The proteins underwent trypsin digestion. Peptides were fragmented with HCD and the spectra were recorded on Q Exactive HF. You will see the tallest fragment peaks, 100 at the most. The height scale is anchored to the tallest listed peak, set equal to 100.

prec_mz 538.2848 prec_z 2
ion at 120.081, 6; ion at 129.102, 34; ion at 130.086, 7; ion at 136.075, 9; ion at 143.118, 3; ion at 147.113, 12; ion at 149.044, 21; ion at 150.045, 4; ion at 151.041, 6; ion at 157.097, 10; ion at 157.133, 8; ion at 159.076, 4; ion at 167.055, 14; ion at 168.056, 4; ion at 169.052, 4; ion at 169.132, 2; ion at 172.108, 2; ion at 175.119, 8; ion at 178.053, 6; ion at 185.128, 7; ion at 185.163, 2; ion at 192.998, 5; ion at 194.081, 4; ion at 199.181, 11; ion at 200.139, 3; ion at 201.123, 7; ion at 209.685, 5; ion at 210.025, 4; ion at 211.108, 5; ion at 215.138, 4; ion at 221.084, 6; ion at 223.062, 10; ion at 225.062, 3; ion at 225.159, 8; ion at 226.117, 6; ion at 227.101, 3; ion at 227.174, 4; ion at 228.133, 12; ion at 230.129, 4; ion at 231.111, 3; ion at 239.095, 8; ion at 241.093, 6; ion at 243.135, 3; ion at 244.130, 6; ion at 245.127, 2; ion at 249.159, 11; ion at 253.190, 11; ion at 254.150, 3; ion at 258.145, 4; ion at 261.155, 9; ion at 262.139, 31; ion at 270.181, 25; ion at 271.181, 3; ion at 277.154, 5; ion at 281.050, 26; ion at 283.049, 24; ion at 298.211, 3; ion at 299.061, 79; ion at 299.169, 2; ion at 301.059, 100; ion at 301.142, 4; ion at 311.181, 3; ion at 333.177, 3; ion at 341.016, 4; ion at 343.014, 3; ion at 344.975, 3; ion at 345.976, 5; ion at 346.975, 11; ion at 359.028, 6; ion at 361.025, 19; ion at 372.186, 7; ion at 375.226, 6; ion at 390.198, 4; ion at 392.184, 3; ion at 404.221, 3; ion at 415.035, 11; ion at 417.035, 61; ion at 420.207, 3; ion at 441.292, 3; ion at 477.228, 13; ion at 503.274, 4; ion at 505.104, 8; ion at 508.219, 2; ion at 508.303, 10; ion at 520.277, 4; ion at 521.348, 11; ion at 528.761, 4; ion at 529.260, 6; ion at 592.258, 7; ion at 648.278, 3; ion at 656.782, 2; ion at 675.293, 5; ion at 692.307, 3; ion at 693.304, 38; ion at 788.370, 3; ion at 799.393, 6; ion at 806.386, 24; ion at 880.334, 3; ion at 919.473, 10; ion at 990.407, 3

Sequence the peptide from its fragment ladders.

The precursor has m/z 538.2848 and charge 2+, which gives a neutral mass of 1074.555 Da.

y series read C-terminus first; origin at water plus a proton (19.018):
y1 147.113: +128.095 = K
y2 333.177: +186.064 = E(+57.02)
y3 420.207: +87.030 = S
y4 477.228: +57.021 = G
y5 592.258: +115.030 = D
y6 693.304: +101.046 = T
y7 806.386: +113.082 = L/I
y8 919.473: +113.087 = L/I
Delta (MH+ - last y): 156.09 = a gap (could be R, or G + V, in either order)

Reading the b ions from the N-terminus, with a proton (1.007) as the start:
b? 157.097: +156.090 = a gap (could be R, or G + V, in either order)
b? 270.181: +113.084 = L/I

From these steps alone: (156.090 Da)LLTDGSE[Carbamidomethyl]K. I and L are not distinguished.

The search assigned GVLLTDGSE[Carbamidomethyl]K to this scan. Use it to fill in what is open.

GV weighs 156.090, for the gap of 156.090.
Peptide mass: 1074.556 Da (calculated).

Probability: 0.85
Peak annotations:
mz,ion
129.102,a2
130.086,y1-17
147.113,y1
157.097,b2
270.181,b3
333.177,y2
420.207,y3
477.228,y4
592.258,y5
675.293,y6-18
693.304,y6
788.370,y7-18
806.386,y7
919.473,y8